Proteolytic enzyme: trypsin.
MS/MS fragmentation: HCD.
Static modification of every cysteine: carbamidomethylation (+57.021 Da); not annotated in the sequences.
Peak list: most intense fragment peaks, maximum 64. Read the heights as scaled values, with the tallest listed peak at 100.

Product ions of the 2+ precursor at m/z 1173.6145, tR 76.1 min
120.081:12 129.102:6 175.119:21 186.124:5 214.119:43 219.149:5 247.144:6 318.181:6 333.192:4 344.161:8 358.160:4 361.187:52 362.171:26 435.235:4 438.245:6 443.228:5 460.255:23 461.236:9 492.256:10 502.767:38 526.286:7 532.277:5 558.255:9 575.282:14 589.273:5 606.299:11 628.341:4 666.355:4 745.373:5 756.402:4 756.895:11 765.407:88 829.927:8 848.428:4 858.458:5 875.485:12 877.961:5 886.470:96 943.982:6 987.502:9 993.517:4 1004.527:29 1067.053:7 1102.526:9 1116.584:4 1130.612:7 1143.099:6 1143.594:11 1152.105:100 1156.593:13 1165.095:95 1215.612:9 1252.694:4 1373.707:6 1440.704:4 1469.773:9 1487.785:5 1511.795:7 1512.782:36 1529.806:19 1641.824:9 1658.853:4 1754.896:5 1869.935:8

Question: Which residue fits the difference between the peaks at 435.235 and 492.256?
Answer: The residue matching the gap of 57.021 is glycine (G), residue mass 57.021.

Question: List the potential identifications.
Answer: (carb)-AVFVDLEPTVIDEIRNGPYR
Assignment confidence: secure, 99%
Lower-ranked matches: nothing close

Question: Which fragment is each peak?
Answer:
175.119  y1
435.235  y3
492.256  y4
606.299  y5
875.485  y7
1004.527  y8
666.355  y11 2+
1529.806  y13
765.407  y13 2+
1658.853  y14
829.927  y14 2+
886.470  y15 2+
943.982  y16 2+
993.517  y17 2+
1067.053  y18 2+
1116.584  y19 2+
214.119  b2
361.187  b3
460.255  b4
575.282  b5
589.273  y5-NH3
745.373  y6-NH3
858.458  y7-NH3
987.502  y8-NH3
1102.526  y9-NH3
1215.612  y10-NH3
1511.795  y13-H2O
1512.782  y13-NH3
756.402  y13-H2O 2+
756.895  y13-NH3 2+
1641.824  y14-NH3
1754.896  y15-NH3
877.961  y15-NH3 2+
1869.935  y16-NH3
186.124  a2
333.192  a3
1165.095  precursor-NH3 2+
219.149  internal-VF-CO
247.144  internal-VF
358.160  internal-DLE
362.171  internal-FVD
461.236  internal-VFVD
526.286  internal-PTVID
120.081  immonium F

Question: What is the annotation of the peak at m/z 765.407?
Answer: The ion observed at m/z 765.407 is y13 2+. It represents the last 13 residues (PTVIDEIRNGPYR), charge 2+.

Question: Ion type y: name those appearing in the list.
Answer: y1, y3, y4, y5, y7, y8, y11, y13, y14, y15, y16, y17, y18 and y19.

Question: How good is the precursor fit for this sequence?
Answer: The computed m/z is 1173.6081; the error is therefore +5.5 ppm.